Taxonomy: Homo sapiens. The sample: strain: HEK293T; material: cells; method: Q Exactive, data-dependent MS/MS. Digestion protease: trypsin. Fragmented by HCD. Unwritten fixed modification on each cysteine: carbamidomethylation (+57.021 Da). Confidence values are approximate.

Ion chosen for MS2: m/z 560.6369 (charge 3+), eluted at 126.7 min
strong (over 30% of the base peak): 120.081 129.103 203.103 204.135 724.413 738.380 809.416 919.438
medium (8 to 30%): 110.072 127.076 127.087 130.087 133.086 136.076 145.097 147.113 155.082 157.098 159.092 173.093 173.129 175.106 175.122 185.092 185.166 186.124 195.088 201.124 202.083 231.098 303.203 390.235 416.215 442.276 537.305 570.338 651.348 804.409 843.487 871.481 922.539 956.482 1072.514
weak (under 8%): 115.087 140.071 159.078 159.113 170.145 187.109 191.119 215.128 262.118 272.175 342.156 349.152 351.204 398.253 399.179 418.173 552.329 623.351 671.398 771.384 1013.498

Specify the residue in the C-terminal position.
That is lysine (K).

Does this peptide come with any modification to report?
Nope.

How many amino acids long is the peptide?
It contains 16 residues.

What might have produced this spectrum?
ATLRQPGFASNFSVGK
Estimated probability: 99%

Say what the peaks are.
120.08 (imm. F) | 129.10 (y1-H2O) | 130.09 (y1-NH3) | 145.10 (a2) | 147.11 (y1) | 155.08 (b2-H2O) | 157.10 (int VG) | 159.08 (int AS) | 173.09 (b2) | 186.12 (y2-H2O) | 187.11 (y2-NH3) | 202.08 (int SN) | 204.14 (y2) | 262.12 (int NF) | 303.20 (y3) | 349.15 (int SNF) | 390.24 (y4) | 398.25 (int LRQ) | 442.28 (b4) | 537.31 (y5) | 552.33 (b5-H2O) | 570.34 (b5) | 651.35 (y6) | 724.41 (b7) | 738.38 (y7) | 809.42 (y8) | 843.49 (a8) | 871.48 (b8) | 956.48 (y9) | 1013.50 (y10)

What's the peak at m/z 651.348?
The identity of the m/z 651.348 peak is y6: the last 6 residues (NFSVGK), charge 1+.